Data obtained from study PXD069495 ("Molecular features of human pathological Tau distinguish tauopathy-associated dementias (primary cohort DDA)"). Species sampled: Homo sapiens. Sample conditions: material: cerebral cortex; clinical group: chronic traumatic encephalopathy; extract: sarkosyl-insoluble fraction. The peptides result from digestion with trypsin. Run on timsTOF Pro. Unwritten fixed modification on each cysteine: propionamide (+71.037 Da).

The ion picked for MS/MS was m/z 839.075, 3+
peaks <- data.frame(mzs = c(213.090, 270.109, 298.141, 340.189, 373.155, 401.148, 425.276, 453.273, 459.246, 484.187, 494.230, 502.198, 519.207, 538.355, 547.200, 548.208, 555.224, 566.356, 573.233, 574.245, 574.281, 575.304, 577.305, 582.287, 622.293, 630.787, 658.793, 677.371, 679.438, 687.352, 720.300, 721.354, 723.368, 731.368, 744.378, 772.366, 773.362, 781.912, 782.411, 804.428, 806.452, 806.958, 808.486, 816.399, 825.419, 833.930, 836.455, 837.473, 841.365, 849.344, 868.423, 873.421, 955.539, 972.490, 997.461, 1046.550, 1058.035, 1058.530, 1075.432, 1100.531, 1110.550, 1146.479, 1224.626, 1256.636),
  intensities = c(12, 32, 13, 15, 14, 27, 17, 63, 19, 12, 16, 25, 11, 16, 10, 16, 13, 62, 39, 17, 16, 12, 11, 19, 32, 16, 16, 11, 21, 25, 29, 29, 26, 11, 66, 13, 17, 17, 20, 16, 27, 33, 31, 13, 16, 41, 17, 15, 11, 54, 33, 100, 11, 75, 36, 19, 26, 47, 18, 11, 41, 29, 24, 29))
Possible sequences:
1) DPGMTAFEPEALGNLVEGLDFHR, 90%
2) PDGMTAFEPEALGNLVEGLDFHR, 5%
Two adjacent residues could be the other way round.
Formula: C111H167N29O36S | Bond coverage: 16 of 22 | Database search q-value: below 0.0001 | Protein match: Calcium/calmodulin-dependent protein kinase type II subunit alpha (CAMK2A, Q9UQM7) | Protein positions: 374-396 | Neutral mass: 2514.203 Da | Termini: one end was not made by the enzyme | Order not shown by the fragments: D1-P2, P9-E10, G13-L15, F21-R23
Fragment ions for the first candidate:
- b2, 213.090
- b3, 270.109
- internal PEA, 298.141
- a4, 373.155
- b4, 401.148
- y3, 459.246
- b5-H2O, 484.187
- b5, 502.198
- b6-H2O, 555.224
- b6, 573.233
- y4, 574.281
- internal PEALGN, 582.287
- y5, 687.352
- b7, 720.300
- y6, 744.378
- y15-NH3++, 825.419
- y15++, 833.930
- b8, 849.344
- y7, 873.421
- y8, 972.490
- y19++, 1058.035
- y19++ 13C, 1058.530
- b10, 1075.432
- b11, 1146.479
- y11, 1256.636